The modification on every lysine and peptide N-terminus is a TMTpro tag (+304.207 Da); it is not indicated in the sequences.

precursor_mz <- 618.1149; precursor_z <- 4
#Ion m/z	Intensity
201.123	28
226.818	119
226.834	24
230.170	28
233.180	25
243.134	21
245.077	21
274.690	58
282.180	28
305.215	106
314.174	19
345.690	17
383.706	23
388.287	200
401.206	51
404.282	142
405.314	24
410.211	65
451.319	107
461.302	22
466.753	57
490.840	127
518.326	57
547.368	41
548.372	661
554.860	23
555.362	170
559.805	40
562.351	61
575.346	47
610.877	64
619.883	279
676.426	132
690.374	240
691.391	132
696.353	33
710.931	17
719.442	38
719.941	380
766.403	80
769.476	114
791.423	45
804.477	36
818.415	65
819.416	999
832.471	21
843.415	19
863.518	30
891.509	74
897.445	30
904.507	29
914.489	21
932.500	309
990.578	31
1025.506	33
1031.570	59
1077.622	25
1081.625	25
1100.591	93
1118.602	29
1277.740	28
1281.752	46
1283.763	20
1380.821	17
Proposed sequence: VNGDEIVSIEEKPK [99%]
Elemental formula: C91[13C]21H188N20[15N]6O34
Calculated mass: 2468.4308 Da
Intensity explained: 76%
Bond coverage: 13 of 13
Protein: Mannose-1-phosphate guanyltransferase (Bd1685, Q6MME9)
Position in protein: 264-277
Taxon: Bdellovibrio bacteriovorus
Measured neutral mass: 2468.430 Da
Fragment matches: 451.319: y1 +K, 548.372: y2 +P, 274.690: y2(2+), 490.840: y3(2+) +K, 555.362: y4(2+) +E, 619.883: y5(2+) +E, 676.426: y6(2+) +I, 719.941: y7(2+) +S, 769.476: y8(2+) +V, 404.282: b1 +V, 518.326: b2 +N, 575.346: b3 +G, 690.374: b4 +D, 819.416: b5 +E, 932.500: b6 +I, 1031.570: b7 +V, 1118.602: b8 +S, 610.877: y5-18(2+), 710.931: y7-18(2+), 914.489: b6-18, 1100.591: b8-18, 791.423: a5, 904.507: a6, 201.123: int(SI), 243.134: int(EI), 245.077: int(DE), 562.351: int(EK), 691.391: int(EEK), 804.477: int(IEEK), 305.215: cleaved tag

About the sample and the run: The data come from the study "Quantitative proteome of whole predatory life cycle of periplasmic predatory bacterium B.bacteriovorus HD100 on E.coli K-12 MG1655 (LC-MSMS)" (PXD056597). This sample is of Bdellovibrio bacteriovorus HD100 origin. Recorded for this sample: strain: HD100 and K-12 MG1655; material: cell pellet; genotype: wild type; medium: Ca/HEPES buffer. The digest was prepared with trypsin. Instrument = Orbitrap Fusion Lumos.